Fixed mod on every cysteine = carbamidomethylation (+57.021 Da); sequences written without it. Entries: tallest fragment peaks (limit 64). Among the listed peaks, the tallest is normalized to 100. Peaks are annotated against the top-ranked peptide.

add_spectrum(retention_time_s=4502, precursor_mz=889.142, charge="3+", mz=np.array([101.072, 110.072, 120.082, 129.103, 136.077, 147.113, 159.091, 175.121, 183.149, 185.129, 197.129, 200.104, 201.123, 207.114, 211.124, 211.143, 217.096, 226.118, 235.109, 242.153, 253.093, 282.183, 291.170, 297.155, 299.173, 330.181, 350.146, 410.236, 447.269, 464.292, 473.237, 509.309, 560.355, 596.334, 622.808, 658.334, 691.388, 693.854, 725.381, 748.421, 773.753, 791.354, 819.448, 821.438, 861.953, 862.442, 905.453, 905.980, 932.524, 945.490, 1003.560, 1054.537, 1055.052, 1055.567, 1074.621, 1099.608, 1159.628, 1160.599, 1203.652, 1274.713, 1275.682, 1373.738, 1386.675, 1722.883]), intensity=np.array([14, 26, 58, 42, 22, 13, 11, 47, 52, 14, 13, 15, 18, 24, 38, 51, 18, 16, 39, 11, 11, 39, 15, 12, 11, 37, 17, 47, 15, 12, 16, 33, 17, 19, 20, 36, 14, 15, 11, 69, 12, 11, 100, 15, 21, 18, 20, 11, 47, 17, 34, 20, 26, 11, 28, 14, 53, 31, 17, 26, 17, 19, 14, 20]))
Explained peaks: 101.07 (imm Q); 110.07 (imm H); 120.08 (imm F); 175.12 (y1); 183.15 (int. IP-CO); 185.13 (int. LA); 200.10 (int. AQ); 201.12 (int. SI); 207.11 (a2); 211.14 (int. IP); 217.10 (b2-H2O); 235.11 (b2); 253.09 (int. HD); 282.18 (int. PLA); 299.17 (int. AQV); 330.18 (b3-H2O); 350.15 (int. PHD); 410.24 (y8++); 447.27 (y4); 509.31 (int. PLAQV); 560.36 (y5); 691.39 (y6); 748.42 (y7); 819.45 (y8); 861.95 (y17++); 905.45 (y18++); 932.52 (y9); 1003.56 (y10); 1054.54 (y21++); 1074.62 (y11); 1159.63 (y23++); 1160.60 (b11-NH3); 1203.65 (y12); 1274.71 (y13); 1373.74 (y14); 1722.88 (y17)
Best hit: FSIPLAQVSPHDVAEAAIAGMLSGKR
Posterior probability: 0.99
Other contenders: n/a
Mods: none
Elemental formula: C118H193N33O35S
Calculated mass: 2664.4058 Da
Intensity explained: 70%
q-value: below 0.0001
Observed mass: 2664.404 Da
Order taken from the database: F1-S2, P4-L5, A6-V8, P10-D12, S23-K25

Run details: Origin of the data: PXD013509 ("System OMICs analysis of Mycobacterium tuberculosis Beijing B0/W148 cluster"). Sample species: Mycobacterium tuberculosis. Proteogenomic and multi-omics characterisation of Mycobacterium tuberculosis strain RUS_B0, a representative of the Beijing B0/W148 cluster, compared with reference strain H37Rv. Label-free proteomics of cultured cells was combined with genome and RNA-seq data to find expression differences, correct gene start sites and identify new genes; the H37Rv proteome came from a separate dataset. Sample details: material: cells; medium: Middlebrook 7H9 with OADC; extract: whole-cell lysate, in-gel trypsin digest. The digestion used trypsin. Spectrometer: Q Exactive.